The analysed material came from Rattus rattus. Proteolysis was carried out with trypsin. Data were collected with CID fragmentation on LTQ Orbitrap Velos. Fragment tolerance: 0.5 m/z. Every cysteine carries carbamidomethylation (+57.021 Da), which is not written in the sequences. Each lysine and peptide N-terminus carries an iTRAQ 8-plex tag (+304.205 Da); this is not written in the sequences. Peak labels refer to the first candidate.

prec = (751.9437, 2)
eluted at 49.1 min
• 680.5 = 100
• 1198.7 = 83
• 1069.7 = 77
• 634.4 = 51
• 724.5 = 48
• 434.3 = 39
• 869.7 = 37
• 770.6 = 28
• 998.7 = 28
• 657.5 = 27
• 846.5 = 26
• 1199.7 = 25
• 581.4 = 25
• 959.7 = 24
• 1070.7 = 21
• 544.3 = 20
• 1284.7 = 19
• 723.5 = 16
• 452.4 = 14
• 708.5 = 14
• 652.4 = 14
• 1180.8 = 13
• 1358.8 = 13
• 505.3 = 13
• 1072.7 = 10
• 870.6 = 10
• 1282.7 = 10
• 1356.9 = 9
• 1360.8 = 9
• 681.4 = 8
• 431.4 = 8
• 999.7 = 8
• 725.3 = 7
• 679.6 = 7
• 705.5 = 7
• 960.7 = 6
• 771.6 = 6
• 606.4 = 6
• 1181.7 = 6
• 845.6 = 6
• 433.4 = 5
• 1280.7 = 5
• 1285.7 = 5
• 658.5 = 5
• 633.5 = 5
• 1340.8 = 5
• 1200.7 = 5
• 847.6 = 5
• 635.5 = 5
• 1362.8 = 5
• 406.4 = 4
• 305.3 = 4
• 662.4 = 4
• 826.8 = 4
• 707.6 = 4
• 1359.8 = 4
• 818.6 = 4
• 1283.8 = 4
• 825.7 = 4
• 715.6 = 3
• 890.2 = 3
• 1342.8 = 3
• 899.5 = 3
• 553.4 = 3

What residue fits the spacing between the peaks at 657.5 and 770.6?
Measured gap 113.1 versus residue mass 113.1: a match to leucine or isoleucine (L/I).

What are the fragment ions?
- 431.4: y3
- 544.3: y4
- 657.5: y5
- 770.6: y6
- 869.7: y7
- 998.7: y8
- 1069.7: y9
- 434.3: b1
- 505.3: b2
- 634.4: b3
- 846.5: b5
- 959.7: b6
- 1072.7: b7
- 406.4: a1
- 606.4: a3
- 705.5: a4
- 818.6: a5
- 635.5: b3 isotope
- 658.5: y5 isotope
- 771.6: y6 isotope
- 847.6: b5 isotope
- 870.6: y7 isotope
- 960.7: b6 isotope
- 999.7: y8 isotope
- 1070.7: y9 isotope

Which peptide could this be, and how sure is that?
EAEVLLLQQR
Posterior probability: 0.99

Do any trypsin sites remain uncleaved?
None were missed.

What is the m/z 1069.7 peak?
The ion observed at m/z 1069.7 is y9. It represents the last 9 residues (AEVLLLQQR), charge 1+.

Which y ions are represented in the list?
y3, y4, y5, y6, y7, y8 and y9.